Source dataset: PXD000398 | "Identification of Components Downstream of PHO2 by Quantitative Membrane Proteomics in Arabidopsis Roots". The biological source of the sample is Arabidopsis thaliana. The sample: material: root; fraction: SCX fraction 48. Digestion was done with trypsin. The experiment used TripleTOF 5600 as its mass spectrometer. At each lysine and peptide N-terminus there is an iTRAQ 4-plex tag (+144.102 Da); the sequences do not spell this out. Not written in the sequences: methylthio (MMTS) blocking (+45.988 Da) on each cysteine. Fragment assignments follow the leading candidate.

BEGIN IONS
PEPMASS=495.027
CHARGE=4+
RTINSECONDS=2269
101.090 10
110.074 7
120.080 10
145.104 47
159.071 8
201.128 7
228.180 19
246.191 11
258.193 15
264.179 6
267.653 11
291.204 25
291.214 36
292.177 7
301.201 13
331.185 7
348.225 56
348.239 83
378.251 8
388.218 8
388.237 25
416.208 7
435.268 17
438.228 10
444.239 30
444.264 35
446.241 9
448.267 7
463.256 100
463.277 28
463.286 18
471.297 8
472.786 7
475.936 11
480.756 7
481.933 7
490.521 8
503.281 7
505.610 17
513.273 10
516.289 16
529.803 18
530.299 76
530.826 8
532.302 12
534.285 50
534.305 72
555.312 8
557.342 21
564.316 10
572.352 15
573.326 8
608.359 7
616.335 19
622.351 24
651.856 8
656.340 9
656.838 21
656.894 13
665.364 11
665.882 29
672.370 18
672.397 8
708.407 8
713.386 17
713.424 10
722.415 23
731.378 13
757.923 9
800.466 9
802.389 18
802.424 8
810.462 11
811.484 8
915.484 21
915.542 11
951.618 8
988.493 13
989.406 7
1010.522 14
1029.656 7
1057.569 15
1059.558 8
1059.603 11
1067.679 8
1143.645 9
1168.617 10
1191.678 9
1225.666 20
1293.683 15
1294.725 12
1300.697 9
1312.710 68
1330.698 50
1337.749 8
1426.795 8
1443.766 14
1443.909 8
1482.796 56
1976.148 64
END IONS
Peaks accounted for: y3 at 463.256 | y2 at 348.239 | b7 2+ at 530.299 | y4 at 534.305 | b10-H2O at 1312.710 | b10 at 1330.698 | y1 at 291.214 | b3 at 444.264 | b9 2+ at 622.351 | b4 at 557.342 | b9-H2O at 1225.666 | b5 at 672.370 | b11-H2O 2+ at 713.386 | y4-H2O at 516.289 | b1 at 258.193 | b11 at 1443.766 | y4 2+ at 267.653 | b7 at 1059.603 | b12 2+ at 757.923 | y3-NH3 at 446.241 | prec-H2O 4+ at 490.521 | b11-NH3 at 1426.795 | b6 2+ at 472.786
Proposed peptides:
  LADLDKDPSSIADGK: high
Theoretical neutral mass: 1976.0792 Da; Share of listed intensity explained: 39%; Backbone bonds with an ion: 12 of 14; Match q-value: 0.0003; Neutral mass: 1976.079 Da